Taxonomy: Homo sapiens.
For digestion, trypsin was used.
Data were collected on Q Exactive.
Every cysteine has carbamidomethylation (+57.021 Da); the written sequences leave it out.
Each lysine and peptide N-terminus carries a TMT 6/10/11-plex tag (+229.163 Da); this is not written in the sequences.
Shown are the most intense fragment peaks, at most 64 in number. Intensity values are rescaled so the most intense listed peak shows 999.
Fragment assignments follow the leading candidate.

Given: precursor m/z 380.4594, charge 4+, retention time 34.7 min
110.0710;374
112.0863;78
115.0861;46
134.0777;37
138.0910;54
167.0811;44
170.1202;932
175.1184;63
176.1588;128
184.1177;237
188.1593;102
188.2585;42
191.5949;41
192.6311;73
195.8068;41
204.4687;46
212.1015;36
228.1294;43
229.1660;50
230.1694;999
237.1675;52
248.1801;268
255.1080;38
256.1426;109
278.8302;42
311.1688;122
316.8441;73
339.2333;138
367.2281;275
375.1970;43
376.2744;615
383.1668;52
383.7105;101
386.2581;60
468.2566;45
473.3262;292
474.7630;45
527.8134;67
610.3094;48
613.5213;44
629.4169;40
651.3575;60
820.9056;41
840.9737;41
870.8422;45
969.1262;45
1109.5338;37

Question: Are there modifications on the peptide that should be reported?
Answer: Yes. Reportable: phosphorylation on S6.

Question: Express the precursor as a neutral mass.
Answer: 1517.808 Da. Working: subtract the proton mass 1.00728 from the m/z, then multiply by 4.

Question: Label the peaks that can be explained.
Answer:
* 110.07 = H immonium
* 112.09 = R-NH3 immonium
* 184.12 = b1++
* 230.17 = whole tag
* 237.17 = y2++
* 256.14 = b4+++
* 339.23 = a1
* 367.23 = b1
* 375.20 = b4-NH3++
* 376.27 = y1
* 383.71 = b4++
* 473.33 = y2
* 474.76 = b6-H3PO4++
* 527.81 = y7-H3PO4++
* 610.31 = b3

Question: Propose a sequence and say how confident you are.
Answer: HQDRLS(+79.97)PK (confidence 0.98)

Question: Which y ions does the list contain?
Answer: y1 and y2.

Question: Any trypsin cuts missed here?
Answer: missed=1; after R4.

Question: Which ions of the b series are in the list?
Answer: b1, b3 and b4.

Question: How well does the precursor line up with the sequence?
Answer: Calc. m/z 380.4603, error -2.4 ppm.